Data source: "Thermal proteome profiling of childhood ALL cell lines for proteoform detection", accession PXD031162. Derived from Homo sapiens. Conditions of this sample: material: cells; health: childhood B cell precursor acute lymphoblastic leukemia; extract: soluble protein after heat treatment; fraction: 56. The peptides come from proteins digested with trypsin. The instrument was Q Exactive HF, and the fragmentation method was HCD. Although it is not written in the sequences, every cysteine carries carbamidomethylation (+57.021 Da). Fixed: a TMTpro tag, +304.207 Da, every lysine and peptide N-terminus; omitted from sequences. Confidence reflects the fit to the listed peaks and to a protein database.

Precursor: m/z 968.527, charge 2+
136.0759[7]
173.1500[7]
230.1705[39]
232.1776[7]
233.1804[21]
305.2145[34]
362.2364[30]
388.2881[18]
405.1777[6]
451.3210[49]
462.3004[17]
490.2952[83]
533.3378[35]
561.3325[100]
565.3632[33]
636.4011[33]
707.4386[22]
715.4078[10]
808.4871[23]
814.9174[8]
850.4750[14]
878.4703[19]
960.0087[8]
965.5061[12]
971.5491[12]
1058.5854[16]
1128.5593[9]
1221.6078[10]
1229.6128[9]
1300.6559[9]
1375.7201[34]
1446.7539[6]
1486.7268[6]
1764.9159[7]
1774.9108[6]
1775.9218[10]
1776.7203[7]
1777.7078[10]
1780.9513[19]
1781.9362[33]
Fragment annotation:
ion	m/z
y1 +K	451.3210
y2 +N	565.3632
y3 +A	636.4011
y4 +A	707.4386
y5 +T	808.4871
y6 +Y	971.5491
y7 +S	1058.5854
y10 +PGY	1375.7201
y11 +A	1446.7539
b1 +G	362.2364
b2 +Q	490.2952
b3 +A	561.3325
b5 +PG	715.4078
b6 +Y	878.4703
b7 +S	965.5061
b8 +Y	1128.5593
b9 +T	1229.6128
b10 +A	1300.6559
a2	462.3004
a3	533.3378
a6	850.4750
parent-NH3 2+	960.0087
internal PGYS	405.1777
imm. Y	136.0759
whole tag	305.2145
Possible sequences:
- GQAPGYSYTAANK (confidence 99%)
Calculated mass: 1935.0347 Da
Matched intensity: 75%
Bond coverage: 11 of 12
From protein: Cytochrome c (CYCS, P99999)
Location: 42-54
Measured neutral mass: 1935.039 Da
Termini: one end was not made by the enzyme